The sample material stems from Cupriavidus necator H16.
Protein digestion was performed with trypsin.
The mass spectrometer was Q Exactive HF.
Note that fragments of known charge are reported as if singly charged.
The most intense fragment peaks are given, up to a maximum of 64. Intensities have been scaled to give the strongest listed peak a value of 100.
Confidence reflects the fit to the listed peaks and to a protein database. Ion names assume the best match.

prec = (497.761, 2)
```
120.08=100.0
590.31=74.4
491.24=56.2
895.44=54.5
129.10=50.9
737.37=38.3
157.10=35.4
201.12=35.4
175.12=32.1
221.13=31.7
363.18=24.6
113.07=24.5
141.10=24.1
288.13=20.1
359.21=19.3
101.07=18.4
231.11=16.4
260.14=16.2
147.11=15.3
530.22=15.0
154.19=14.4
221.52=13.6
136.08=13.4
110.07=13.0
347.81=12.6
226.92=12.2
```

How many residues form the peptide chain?
A total of 9 residues.

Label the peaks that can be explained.
120.08  F immonium
590.31  y5
491.24  y4
895.44  y8
129.10  a2
737.37  y6
157.10  b2
175.12  y1
363.18  y3
101.07  Q immonium

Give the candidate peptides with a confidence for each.
* VGTFVQGMR: secure

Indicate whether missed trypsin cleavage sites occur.
Missed cleavages: none.

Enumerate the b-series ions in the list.
b2.

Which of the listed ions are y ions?
y1, y3, y4, y5, y6 and y8.